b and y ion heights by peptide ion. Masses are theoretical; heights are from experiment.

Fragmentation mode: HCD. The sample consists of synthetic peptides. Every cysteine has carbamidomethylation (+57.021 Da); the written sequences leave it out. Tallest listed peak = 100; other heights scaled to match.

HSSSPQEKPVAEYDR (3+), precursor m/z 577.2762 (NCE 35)
(175.12,35%) [y1]
(225.10,13%) [b2]
(399.16,14%) [b4]
(425.21,16%) [y7²⁺]
(453.21,8%) [y3]
(624.27,9%) [b6]
(653.29,27%) [y5]
(666.33,14%) [y11²⁺]
(752.36,10%) [y6]
(753.32,21%) [b7]
(796.88,8%) [y14²⁺]
(849.41,100%) [y7]
(1106.55,7%) [y9]

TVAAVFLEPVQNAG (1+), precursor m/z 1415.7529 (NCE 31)
(201.12,6%) [b2]
(272.16,13%) [b3]
(343.20,34%) [b4]
(389.18,20%) [y4]
(442.27,18%) [b5]
(585.30,100%) [y6]
(589.33,14%) [b6]
(702.42,9%) [b7]
(831.46,5%) [b8]

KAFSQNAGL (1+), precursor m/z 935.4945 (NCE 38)
(132.10,17%) [y1]
(189.12,25%) [y2]
(200.14,44%) [b2]
(347.21,100%) [b3]
(434.24,51%) [b4]
(562.30,81%) [b5]
(676.34,21%) [b6]
(747.38,24%) [b7]

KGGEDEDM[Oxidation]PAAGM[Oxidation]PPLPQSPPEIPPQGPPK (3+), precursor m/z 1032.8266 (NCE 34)
(244.17,3%) [y2]
(341.22,12%) [y3]
(398.24,13%) [y4]
(487.21,3%) [b5]
(523.71,3%) [b10²⁺]
(526.30,3%) [y5]
(530.30,3%) [y10²⁺]
(559.23,5%) [b11²⁺]
(578.82,24%) [y11²⁺]
(587.74,10%) [b12²⁺]
(616.26,2%) [b6]
(622.34,3%) [y12²⁺]
(623.35,10%) [y6]
(661.26,4%) [b13²⁺]
(720.40,100%) [y7]
(731.28,3%) [b7]
(833.49,12%) [y8]
(878.32,10%) [b8]
(888.49,20%) [y17²⁺]
(1046.41,4%) [b10]
(1059.58,14%) [y10]
(1117.45,4%) [b11]
(1156.64,27%) [y11]
(1174.47,6%) [b12]
(1243.67,8%) [y12]
(1321.50,17%) [b13]
(1468.78,13%) [y14]
(1628.69,3%) [b16]

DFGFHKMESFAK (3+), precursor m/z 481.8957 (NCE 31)
(147.11,16%) [y1]
(218.15,12%) [y2]
(263.10,13%) [b2]
(320.12,4%) [b3]
(365.22,4%) [y3]
(366.68,1%) [b6²⁺]
(420.72,4%) [y7²⁺]
(432.20,1%) [b7²⁺]
(452.25,12%) [y4]
(489.25,49%) [y8²⁺]
(562.78,11%) [y9²⁺]
(581.29,11%) [y5]
(591.29,100%) [y10²⁺]
(604.25,1%) [b5]
(649.29,1%) [b11²⁺]
(664.83,7%) [y11²⁺]
(712.33,27%) [y6]
(732.35,1%) [b6]
(840.43,24%) [y7]
(977.49,4%) [y8]
(992.43,1%) [b8]

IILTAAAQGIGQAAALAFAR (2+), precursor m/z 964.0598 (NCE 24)
(175.12,8%) [y1]
(227.18,14%) [b2]
(246.16,14%) [y2]
(340.26,6%) [b3]
(393.22,30%) [y3]
(441.31,12%) [b4]
(464.26,32%) [y4]
(512.34,11%) [b5]
(577.35,16%) [y5]
(583.38,25%) [b6]
(648.38,18%) [y6]
(654.42,26%) [b7]
(708.39,6%) [y15²⁺]
(719.42,19%) [y7]
(782.48,23%) [b8]
(790.46,23%) [y8]
(794.43,11%) [y17²⁺]
(839.50,30%) [b9]
(850.98,10%) [y18²⁺]
(918.52,21%) [y9]
(952.58,20%) [b10]
(975.54,100%) [y10]
(1009.60,8%) [b11]
(1088.62,24%) [y11]
(1137.66,4%) [b12]
(1145.64,94%) [y12]
(1208.70,7%) [b13]
(1273.70,57%) [y13]
(1279.74,6%) [b14]
(1344.74,48%) [y14]
(1350.77,5%) [b15]
(1415.78,36%) [y15]
(1463.86,6%) [b16]
(1486.81,16%) [y16]
(1534.90,5%) [b17]
(1587.86,5%) [y17]

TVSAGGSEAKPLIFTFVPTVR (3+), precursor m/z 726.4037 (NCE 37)
(175.12,15%) [y1]
(201.12,100%) [b2]
(288.16,10%) [b3]
(472.29,52%) [y4]
(571.36,19%) [y5]
(645.38,3%) [y11²⁺]
(718.42,21%) [y6]
(819.47,26%) [y7]
(966.54,32%) [y8]
(1079.62,18%) [y9]
(1192.71,6%) [y10]
(1289.76,91%) [y11]
(1417.86,8%) [y12]

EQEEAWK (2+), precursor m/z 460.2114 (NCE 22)
(147.11,71%) [y1]
(258.11,4%) [b2]
(333.19,59%) [y2]
(395.69,5%) [y6²⁺]
(404.23,76%) [y3]
(533.27,56%) [y4]
(662.31,100%) [y5]

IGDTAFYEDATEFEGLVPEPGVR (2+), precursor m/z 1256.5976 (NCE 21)
(175.12,2%) [y1]
(387.19,1%) [b4]
(428.26,18%) [y4]
(458.22,3%) [b5]
(557.30,1%) [y5]
(605.29,5%) [b6]
(654.36,100%) [y6]
(753.43,24%) [y7]
(768.36,3%) [b7]
(866.51,2%) [y8]
(897.40,4%) [b8]
(923.53,10%) [y9]
(1012.43,4%) [b9]
(1052.57,6%) [y10]
(1083.46,4%) [b10]
(1114.03,1%) [y20²⁺]
(1184.51,3%) [b11]
(1199.64,7%) [y11]
(1313.55,4%) [b12]
(1328.68,4%) [y12]
(1429.73,6%) [y13]
(1460.62,2%) [b13]
(1500.77,2%) [y14]
(1589.66,4%) [b14]
(1615.80,4%) [y15]
(1646.69,1%) [b15]
(1744.84,2%) [y16]
(1759.77,6%) [b16]
(1858.84,13%) [b17]
(1907.90,2%) [y17]

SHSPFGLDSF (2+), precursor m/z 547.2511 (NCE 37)
(166.09,100%) [y1]
(225.10,67%) [b2]
(253.12,46%) [y2]
(307.14,1%) [b6²⁺]
(312.13,62%) [b3]
(363.68,1%) [b7²⁺]
(368.15,2%) [y3]
(409.18,2%) [b4]
(481.23,1%) [y4]
(538.25,4%) [y5]
(556.25,10%) [b5]
(613.27,33%) [b6]
(726.36,13%) [b7]
(841.38,12%) [b8]
(928.42,3%) [b9]